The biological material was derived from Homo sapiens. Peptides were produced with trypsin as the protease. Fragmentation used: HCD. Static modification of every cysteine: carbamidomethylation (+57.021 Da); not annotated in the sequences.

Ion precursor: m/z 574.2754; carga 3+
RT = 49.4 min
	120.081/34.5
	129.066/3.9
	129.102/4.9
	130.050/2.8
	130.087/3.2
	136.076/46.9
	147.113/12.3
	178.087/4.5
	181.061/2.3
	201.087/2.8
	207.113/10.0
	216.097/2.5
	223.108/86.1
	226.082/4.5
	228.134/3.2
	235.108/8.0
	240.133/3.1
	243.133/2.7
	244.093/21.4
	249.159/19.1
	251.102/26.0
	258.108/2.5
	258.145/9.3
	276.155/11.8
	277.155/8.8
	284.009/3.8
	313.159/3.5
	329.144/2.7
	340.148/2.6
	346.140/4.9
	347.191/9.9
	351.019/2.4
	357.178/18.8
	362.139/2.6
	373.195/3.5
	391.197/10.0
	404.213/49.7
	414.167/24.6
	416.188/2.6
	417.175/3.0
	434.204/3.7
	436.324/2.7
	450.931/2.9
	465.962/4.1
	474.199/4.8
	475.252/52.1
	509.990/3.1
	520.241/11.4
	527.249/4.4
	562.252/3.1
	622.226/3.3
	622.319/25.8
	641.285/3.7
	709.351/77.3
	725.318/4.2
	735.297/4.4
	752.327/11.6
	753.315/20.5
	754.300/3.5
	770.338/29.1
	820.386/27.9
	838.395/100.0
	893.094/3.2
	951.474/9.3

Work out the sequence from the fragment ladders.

Precursor (3+) at m/z 574.2754: neutral mass 1719.804 Da.

With water plus a proton (19.018) as the starting point, the y ladder from the C-terminus reads:
y1 147.113: +128.095 = K
y2 276.155: +129.042 = E
y3 347.191: +71.036 = A
y4 404.213: +57.022 = G
y5 475.252: +71.039 = A
y6 622.319: +147.067 = F
y7 709.351: +87.032 = S
y8 838.395: +129.044 = tentatively E
y9 951.474: +113.079 = L/I
From the last y ion up to MH+: 769.34 = an unresolved gap

b-ion ladder, read starting at the N-terminus, from a single proton (1.007):
b2 251.102: +250.095 = a gap (could be S + Y, in either order)
b3 414.167: +163.065 = Y
b4 527.249: +113.082 = L/I
b6 770.338: +243.089 = a gap (could be D + Q, or E + N, or G + W, in either order)

The steps fix <gap 250.095>YL<gap 243.089>L<gap 129.044>SFAGAEK, where a mass stands for residues that they leave open. L stands for leucine or isoleucine, which have the same mass.

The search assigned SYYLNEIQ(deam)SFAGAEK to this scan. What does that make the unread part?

Gap 250.095 -> SY (250.095)
Gap 243.089 -> NE (243.086)
Gap 129.044 -> Q(deam) (129.043)
The whole peptide comes to 1719.799 Da, against 1719.804 measured.

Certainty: firm, 99%
Identified fragments:
  147.113 y1 +K
  276.155 y2 +E
  347.191 y3 +A
  404.213 y4 +G
  475.252 y5 +A
  622.319 y6 +F
  709.351 y7 +S
  838.395 y8 +Q(deam)
  951.474 y9 +I
  251.102 b2 +SY
  414.167 b3 +Y
  527.249 b4 +L
  770.338 b6 +NE
  129.102 y1-H2O
  130.087 y1-NH3
  258.145 y2-H2O
  820.386 y8-H2O
  752.327 b6-H2O
  753.315 b6-NH3
  223.108 a2
  129.066 int. AG
  201.087 int. AE
  207.113 int. SF-CO
  216.097 int. NE-CO
  226.082 int. NE-H2O
  228.134 int. LN
  235.108 int. SF
  243.133 int. EI
  244.093 int. NE
  249.159 int. YL-CO
  258.108 int. GAE
  277.155 int. YL
  329.144 int. AGAE
  357.178 int. LNE
  391.197 int. YLN
  520.241 int. YLNE
  120.081 F immonium
  136.076 Y immonium